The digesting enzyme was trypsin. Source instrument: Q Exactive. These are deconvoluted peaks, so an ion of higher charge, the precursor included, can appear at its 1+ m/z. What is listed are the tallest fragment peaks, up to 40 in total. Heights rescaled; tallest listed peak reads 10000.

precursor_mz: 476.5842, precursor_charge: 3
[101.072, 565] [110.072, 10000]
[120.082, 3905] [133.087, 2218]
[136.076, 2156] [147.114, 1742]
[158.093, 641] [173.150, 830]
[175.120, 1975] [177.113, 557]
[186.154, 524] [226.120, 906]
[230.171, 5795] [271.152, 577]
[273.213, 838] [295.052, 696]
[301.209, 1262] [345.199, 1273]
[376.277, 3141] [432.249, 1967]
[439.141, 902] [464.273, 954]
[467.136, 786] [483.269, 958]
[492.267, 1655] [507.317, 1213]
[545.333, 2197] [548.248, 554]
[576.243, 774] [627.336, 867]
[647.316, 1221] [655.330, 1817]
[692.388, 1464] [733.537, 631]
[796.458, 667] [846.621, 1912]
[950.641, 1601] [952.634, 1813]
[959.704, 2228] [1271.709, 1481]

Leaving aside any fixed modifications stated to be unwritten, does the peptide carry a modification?
Yes, namely a TMT 6/10/11-plex tag on the N-terminus and a TMT 6/10/11-plex tag on K7.

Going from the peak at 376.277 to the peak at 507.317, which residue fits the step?
The step is 131.040; methionine (M) has residue mass 131.040 and matches it.

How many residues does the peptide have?
Length: 7 residues.

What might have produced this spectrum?
1. (+229.16)-DFYHEMK(+229.16), 95%

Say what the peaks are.
376.277 = y1 +K(+229.16), 507.317 = y2 +M, 345.199 = b1 +(+229.16)-D, 492.267 = b2 +F, 655.330 = b3 +Y, 464.273 = a2, 627.336 = a3, 110.072 = imm. H, 120.082 = imm. F, 136.076 = imm. Y, 230.171 = whole tag